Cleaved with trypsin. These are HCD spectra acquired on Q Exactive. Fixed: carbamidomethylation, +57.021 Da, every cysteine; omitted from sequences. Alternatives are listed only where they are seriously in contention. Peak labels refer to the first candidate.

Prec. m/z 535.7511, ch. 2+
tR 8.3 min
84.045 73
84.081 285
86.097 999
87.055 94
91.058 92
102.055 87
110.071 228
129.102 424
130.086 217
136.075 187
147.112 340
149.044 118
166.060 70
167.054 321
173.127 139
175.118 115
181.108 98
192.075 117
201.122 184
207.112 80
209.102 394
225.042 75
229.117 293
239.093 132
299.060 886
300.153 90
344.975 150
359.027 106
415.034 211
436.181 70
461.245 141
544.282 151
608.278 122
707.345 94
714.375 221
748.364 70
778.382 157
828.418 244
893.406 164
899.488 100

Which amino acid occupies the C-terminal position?
Arginine, symbol R.

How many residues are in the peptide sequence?
The peptide is 9 residues long.

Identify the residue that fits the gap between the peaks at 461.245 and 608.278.
The separation is 147.033, consistent with methionine (M) with oxidation at residue mass 147.035.

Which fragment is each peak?
175.118 y1, 461.245 y4, 608.278 y5, 229.117 b2, 300.153 b3, 544.282 y5-CH4SO, 707.345 y6-CH4SO, 778.382 y7-CH4SO, 893.406 y8-CH4SO, 201.122 a2, 84.045 imm Q-NH3, 86.097 imm L/I, 136.075 imm Y

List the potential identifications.
1. IDAYM[Oxidation]AQSR [99%]